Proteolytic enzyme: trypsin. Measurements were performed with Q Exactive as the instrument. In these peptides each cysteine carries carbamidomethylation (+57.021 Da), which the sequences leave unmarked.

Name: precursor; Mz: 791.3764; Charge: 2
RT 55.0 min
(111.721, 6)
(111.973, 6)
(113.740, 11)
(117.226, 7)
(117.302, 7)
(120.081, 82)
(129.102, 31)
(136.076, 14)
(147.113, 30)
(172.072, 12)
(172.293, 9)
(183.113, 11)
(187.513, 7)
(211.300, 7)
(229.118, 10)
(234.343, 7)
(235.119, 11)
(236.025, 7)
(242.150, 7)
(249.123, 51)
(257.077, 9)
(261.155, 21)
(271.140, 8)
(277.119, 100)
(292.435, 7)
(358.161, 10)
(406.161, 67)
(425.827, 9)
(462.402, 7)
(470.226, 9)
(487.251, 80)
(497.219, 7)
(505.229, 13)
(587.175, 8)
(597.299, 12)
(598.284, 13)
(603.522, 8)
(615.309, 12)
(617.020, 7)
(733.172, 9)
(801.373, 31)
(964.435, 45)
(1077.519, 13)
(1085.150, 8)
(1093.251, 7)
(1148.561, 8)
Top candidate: FEEVIYADQPENK - confident
Modified residues: none; Calculated mass: 1580.7359 Da; Share of listed intensity explained: 75%; Bond coverage: 9 of 12; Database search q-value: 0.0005; Precursor neutral mass: 1580.738 Da; Cleavage: one end was not made by the enzyme; Stretches of unproven order: F1-E2, A7-D8, P10-E11
Peak annotations: 147.113 (y1), 261.155 (y2), 487.251 (y4), 615.309 (y5), 801.373 (y7), 964.435 (y8), 1077.519 (y9), 277.119 (b2), 406.161 (b3), 505.229 (b4), 129.102 (y1-H2O), 470.226 (y4-NH3), 597.299 (y5-H2O), 598.284 (y5-NH3), 249.123 (a2), 229.118 (int(EV)), 358.161 (int(EEV)), 120.081 (Imm-F), 136.076 (Imm-Y)